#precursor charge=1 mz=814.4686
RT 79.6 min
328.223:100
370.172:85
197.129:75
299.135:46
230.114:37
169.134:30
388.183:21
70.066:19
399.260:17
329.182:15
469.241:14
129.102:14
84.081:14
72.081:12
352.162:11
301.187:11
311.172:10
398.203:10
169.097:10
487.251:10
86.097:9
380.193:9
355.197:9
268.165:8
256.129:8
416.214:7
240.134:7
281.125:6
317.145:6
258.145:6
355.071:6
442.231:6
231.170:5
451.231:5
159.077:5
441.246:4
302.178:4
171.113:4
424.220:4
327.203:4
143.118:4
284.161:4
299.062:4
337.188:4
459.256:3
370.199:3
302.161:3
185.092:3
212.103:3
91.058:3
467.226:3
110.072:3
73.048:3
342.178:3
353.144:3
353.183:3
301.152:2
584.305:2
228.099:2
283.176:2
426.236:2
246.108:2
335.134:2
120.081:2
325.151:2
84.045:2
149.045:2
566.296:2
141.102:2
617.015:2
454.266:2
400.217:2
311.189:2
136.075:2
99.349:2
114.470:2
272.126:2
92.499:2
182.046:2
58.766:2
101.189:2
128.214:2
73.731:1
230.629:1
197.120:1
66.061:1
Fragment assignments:
- y2 +VL, 231.170
- y3 +P, 328.223
- y4 +A, 399.260
- b2 +SA, 159.077
- b3 +A, 230.114
- b4 +V, 329.182
- b5 +S, 416.214
- b6 +A, 487.251
- b7 +P, 584.305
- b4-H2O, 311.172
- b5-H2O, 398.203
- b6-H2O, 469.241
- b7-H2O, 566.296
- a4, 301.187
- a6, 459.256
- int(AVS-H2O), 240.134
- int(SAP), 256.129
- int(AVS), 258.145
- int(APV), 268.165
- int(VSAP), 355.197
- P immonium, 70.066
- V immonium, 72.081
- L/I immonium, 86.097
Peptide matches:
* SAAVSAPVL (confidence 99%)
Elemental formula: C36H63N9O12; Error: +2.1 ppm; Bonds covered: 6 of 8; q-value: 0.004; Taxon: Homo sapiens; Observed mass: 813.461 Da; Residues whose order the peaks leave open: S1-A2, V8-L9

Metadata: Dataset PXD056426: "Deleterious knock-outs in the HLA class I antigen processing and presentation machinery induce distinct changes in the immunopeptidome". This sample is of Homo sapiens origin. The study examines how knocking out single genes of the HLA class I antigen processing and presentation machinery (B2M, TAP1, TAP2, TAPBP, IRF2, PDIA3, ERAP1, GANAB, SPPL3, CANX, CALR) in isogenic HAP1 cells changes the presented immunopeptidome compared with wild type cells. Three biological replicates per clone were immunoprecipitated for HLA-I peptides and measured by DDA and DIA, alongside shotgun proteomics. The sample: strain: HAP1; material: cultured cells; extract: HLA class I immunopeptides (W6/32 immunoprecipitation). No protease step here; the peptides were measured undigested. For these measurements the instrument was Q Exactive HF and fragmentation was done by HCD.